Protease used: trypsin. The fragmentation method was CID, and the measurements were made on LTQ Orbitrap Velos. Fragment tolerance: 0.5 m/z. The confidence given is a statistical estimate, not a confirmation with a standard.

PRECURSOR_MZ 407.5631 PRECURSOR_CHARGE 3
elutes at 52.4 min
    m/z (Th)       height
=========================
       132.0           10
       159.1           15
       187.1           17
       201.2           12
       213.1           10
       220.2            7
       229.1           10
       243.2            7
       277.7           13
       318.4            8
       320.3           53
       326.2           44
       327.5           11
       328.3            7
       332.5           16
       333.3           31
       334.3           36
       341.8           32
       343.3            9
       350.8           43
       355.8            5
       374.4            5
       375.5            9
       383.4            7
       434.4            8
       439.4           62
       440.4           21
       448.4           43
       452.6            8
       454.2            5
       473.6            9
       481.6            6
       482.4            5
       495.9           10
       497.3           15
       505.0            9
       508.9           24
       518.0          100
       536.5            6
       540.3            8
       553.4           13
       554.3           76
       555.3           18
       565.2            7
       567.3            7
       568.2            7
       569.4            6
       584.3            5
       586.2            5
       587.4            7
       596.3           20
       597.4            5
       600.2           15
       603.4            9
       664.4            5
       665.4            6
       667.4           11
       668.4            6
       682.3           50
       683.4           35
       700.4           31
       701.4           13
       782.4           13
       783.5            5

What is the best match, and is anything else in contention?
VLLLIDDEYK
Match confidence: fairly high
Alternatives: none

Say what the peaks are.
y4 554.3 | y3 or b4 439.4 | b3 326.2 | y7++ 448.4 | b6++ 334.3 | y4 13C 555.3 | y4++ 277.7 | y6 or b7 782.4 | b6 667.4 | b2 213.1 | y8++ 505.0